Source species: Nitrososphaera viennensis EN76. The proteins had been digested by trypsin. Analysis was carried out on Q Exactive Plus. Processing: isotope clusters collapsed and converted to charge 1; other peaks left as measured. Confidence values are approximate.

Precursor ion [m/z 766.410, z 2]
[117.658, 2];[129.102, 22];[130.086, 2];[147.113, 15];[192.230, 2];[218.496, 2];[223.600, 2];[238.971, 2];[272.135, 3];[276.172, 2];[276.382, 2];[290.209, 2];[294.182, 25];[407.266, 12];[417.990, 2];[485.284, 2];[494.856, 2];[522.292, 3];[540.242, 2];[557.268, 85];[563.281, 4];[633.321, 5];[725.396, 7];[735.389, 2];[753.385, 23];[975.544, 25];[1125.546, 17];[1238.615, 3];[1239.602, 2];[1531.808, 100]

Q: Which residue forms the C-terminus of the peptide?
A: Lysine, i.e. K.

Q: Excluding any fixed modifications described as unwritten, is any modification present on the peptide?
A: No, none.

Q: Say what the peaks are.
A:
147.113 y1
294.182 y2
407.266 y3
522.292 y4
975.544 y8
272.135 b2
557.268 b5
753.385 b7
1125.546 b10
563.281 b10++
1238.615 b11
129.102 y1-H2O
130.086 y1-NH3
276.172 y2-H2O
633.321 y5-H2O
540.242 b5-NH3
735.389 b7-H2O
725.396 a7
1531.808 p

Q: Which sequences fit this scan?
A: RDIGDPVKEDIFK [99%]

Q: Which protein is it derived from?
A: Glutamate--ammonia ligase (glnA2, A0A060HLL2), residues 406 to 418.

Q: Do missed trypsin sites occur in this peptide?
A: 2 (after R1 and K8).

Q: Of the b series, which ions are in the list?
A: b2, b5, b7, b10 and b11.